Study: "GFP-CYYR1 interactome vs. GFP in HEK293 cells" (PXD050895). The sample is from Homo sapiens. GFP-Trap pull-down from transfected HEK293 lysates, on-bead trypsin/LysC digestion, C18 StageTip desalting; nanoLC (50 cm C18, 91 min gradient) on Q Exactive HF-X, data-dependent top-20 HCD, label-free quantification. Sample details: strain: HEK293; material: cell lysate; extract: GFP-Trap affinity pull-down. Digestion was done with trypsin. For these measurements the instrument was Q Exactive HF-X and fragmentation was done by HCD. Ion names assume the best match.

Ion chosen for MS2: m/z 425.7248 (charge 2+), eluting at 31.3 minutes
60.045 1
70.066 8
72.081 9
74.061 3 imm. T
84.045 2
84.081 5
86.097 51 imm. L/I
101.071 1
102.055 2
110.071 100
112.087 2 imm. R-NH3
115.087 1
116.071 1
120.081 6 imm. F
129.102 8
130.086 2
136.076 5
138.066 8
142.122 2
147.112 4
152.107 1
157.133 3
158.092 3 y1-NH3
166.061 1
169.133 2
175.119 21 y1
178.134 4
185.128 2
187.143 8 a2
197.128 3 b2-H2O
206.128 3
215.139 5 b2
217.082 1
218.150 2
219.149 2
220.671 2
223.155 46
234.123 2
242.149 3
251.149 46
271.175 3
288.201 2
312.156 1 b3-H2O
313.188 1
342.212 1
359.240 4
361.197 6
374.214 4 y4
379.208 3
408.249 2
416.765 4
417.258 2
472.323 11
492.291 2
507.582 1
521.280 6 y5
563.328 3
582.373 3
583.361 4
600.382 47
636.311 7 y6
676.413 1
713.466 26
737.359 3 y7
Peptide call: LTDFGAAR [0.99]
PTMs: none
Elemental formula: C37H59N11O12
Precursor mass error: +0.7 ppm
Intensity explained: 23%
Bond coverage: 5 of 7
Order not fixed by the main ion series: G5-A7